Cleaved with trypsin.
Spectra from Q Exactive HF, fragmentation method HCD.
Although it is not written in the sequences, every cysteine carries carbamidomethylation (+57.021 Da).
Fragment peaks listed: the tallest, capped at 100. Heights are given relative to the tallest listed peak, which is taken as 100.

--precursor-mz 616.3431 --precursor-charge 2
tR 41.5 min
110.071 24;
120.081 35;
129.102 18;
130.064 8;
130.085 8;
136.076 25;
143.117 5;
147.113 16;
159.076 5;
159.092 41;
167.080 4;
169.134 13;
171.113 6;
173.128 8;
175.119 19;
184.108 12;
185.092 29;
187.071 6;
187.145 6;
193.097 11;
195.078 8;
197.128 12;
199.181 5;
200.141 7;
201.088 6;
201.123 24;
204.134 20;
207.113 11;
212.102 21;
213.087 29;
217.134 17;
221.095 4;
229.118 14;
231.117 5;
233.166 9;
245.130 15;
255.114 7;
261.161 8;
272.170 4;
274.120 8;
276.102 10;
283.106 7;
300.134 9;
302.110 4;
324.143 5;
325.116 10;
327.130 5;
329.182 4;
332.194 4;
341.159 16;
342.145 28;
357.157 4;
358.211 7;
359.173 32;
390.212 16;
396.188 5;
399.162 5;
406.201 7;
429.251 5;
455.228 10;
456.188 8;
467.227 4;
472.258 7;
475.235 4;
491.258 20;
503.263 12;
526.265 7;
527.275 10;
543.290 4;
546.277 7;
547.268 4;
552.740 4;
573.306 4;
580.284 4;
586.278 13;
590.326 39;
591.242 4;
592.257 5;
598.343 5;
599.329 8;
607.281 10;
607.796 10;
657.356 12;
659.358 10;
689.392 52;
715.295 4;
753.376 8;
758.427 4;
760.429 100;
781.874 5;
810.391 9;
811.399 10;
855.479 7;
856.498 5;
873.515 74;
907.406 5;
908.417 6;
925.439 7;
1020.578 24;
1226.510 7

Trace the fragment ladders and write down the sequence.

The precursor appears at m/z 616.3431 with charge 2+; its neutral mass is 1230.672 Da.

Reading from the C-terminal end, the y series starts at water plus a proton (19.018):
y1 175.119: +156.101 = R
y3 390.212: +215.093 = perhaps N + T, or Q + S (order unknown)
y4 491.258: +101.046 = T
y5 590.326: +99.068 = V
y6 689.392: +99.066 = V
y7 760.429: +71.037 = A
y8 873.515: +113.086 = L/I
y9 1020.578: +147.063 = F
Step from the last y ion to MH+: 211.10 = perhaps N + P (order unknown)

The b series goes from the N-terminus, and its starting value is a proton (1.007):
b2 212.102: +211.095 = perhaps N + P (order unknown)
b3 359.173: +147.071 = F
b4 472.258: +113.085 = L/I
b5 543.290: +71.032 = A

So far the sequence reads {211.095}FLAVVT{215.093}R, with masses in place of the unread parts. I and L are not distinguished.

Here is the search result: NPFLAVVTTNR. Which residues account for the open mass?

211.095 Da is NP, whose residues add up to 211.096.
215.093 Da is TN, whose residues add up to 215.091.
Calculated mass 1230.672 Da; observed 1230.672 Da.

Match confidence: 99%
Peak annotations: Imm-F at 120.081, AV-CO internal at 143.117, AV internal at 171.113, VT-CO internal at 173.128, y1 at 175.119, a2 at 184.108, b2-NH3 at 195.078, VT internal at 201.123, b2 at 212.102, PF-CO internal at 217.134, FL-CO internal at 233.166, PF internal at 245.130, FL internal at 261.161, FLA internal at 332.194, b3-H2O at 341.159, b3-NH3 at 342.145, PFL internal at 358.211, b3 at 359.173, y3 at 390.212, PFLA internal at 429.251, b4-NH3 at 455.228, b4 at 472.258, y4 at 491.258, b5-NH3 at 526.265, b5 at 543.290, y5-NH3 at 573.306, y5 at 590.326, y6 at 689.392, y7 at 760.429, y8-NH3 at 856.498, y8 at 873.515, y9 at 1020.578